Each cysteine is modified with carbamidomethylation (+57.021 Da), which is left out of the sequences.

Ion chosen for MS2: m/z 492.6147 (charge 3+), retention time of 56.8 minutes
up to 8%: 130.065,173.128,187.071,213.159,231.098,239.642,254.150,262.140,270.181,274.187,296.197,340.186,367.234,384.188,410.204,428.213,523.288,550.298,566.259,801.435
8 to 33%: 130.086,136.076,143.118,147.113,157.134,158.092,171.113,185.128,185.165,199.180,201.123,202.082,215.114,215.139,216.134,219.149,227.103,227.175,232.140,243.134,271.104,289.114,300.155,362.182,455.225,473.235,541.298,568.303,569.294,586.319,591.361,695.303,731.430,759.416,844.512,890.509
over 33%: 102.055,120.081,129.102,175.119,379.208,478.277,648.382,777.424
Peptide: LASNSLLEGLVFGR [99%]
Molecular formula: C66H110N18O20
Monoisotopic mass: 1474.8144 Da
Share of listed intensity explained: 77%
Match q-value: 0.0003
Neutral mass: 1474.822 Da
Stretches of unproven order: L1-A2, S3-S5
Ions assigned: Imm-E 102.055, Imm-F 120.081, internal GL-28 143.118, a2 157.134, y1-17 158.092, internal GL 171.113, internal SL-28 173.128, y1 175.119, b2 185.128, internal LV-28 185.165, internal EG 187.071, internal LL-28 199.180, internal SL 201.123, internal SN 202.082, internal LV 213.159, y2-17 215.114, internal LE-28 215.139, internal LL 227.175, y2 232.140, y4(2+) 239.642, internal LE 243.134, b3-18 254.150, internal GLV 270.181, internal SNS-18 271.104, internal SNS 289.114, internal LEG 300.155, y3-17 362.182, y3 379.208, b5-18 455.225, b5 473.235, y4 478.277, b6-18 568.303, b6-17 569.294, b6 586.319, y5 591.361, y6 648.382, y7-18 759.416, y7 777.424, y8 890.509

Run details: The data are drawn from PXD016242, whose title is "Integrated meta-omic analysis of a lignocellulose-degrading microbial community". Recorded for this sample: organism: SEM1b microbial consortium (Ruminiclostridium thermocellum, Coprothermobacter proteolyticus, Methanothermobacter thermautotrophicus and others); material: cells from culture; medium: spruce cellulose medium; time: 23 h. Proteins were proteolysed with trypsin. MS instrument: Q Exactive | fragmentation: HCD.